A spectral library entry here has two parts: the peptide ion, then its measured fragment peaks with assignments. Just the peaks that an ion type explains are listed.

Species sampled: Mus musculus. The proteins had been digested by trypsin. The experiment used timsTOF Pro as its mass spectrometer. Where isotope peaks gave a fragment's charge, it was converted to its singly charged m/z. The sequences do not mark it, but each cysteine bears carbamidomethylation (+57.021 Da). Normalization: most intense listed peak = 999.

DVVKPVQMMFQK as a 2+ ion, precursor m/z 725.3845
325.186 121 PVQ internal
391.147 41 QMM internal
422.235 110 y3
456.228 91 y7(2+)
553.279 69 y4
568.799 60 y9(2+)
587.267 210 PVQMM internal
766.451 166 b7
812.387 48 y6
897.486 249 b8
911.453 138 y7
1008.499 999 y8
1010.512 238 b9-H2O
1011.503 47 b9-NH3
1028.527 91 b9
1136.586 80 y9
1449.766 372 precursor
Conf.: almost certain